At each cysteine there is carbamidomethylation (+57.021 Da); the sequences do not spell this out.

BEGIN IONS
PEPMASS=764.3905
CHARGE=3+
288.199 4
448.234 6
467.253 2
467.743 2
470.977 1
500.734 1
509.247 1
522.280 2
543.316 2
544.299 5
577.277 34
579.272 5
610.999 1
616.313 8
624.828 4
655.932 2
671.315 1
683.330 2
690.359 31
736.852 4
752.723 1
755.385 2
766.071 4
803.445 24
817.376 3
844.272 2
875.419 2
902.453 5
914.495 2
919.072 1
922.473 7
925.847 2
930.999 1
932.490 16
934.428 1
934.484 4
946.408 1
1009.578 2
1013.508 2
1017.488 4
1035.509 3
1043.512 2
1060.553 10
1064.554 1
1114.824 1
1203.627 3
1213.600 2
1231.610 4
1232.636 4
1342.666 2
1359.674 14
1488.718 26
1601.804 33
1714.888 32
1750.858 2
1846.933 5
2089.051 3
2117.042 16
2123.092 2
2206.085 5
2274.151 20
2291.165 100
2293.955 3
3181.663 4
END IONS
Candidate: RLCLPDFDK(hib)QELLECIR
Estimated probability: 90%
PTMs: hydroxyisobutyrylation on K9
Molecular formula: C99H163N27O31S2
Calculated mass: 2290.1450 Da
Error: +2.0 ppm
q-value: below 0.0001
Marked peaks: 288.199 (y2+), 448.234 (y3+), 500.734 (b8-NH3++), 509.247 (b8++), 543.316 (b4+), 577.277 (y4+), 616.313 (b9++), 690.359 (y5+), 755.385 (b6+), 803.445 (y6+), 817.376 (internal PDFDK(hib)Q), 902.453 (b7+), 914.495 (y7-H2O+), 922.473 (b14++), 932.490 (y7+), 1017.488 (b8+), 1043.512 (y8-NH3+), 1060.553 (y8+), 1203.627 (a9+), 1213.600 (b9-H2O+), 1231.610 (b9+), 1342.666 (b10-NH3+), 1359.674 (b10+), 1488.718 (b11+), 1601.804 (b12+), 1714.888 (b13+), 2089.051 (a16+), 2117.042 (b16+), 2291.165 (prec+)

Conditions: Species: Mus musculus. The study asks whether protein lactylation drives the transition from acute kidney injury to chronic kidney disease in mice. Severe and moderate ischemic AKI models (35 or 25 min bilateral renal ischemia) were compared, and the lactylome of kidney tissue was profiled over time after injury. Conditions of this sample: material: kidney. Digestion of the proteins employed trypsin. The experiment used timsTOF Pro as its mass spectrometer. These are deconvoluted peaks, so an ion of higher charge, the precursor included, can appear at its 1+ m/z.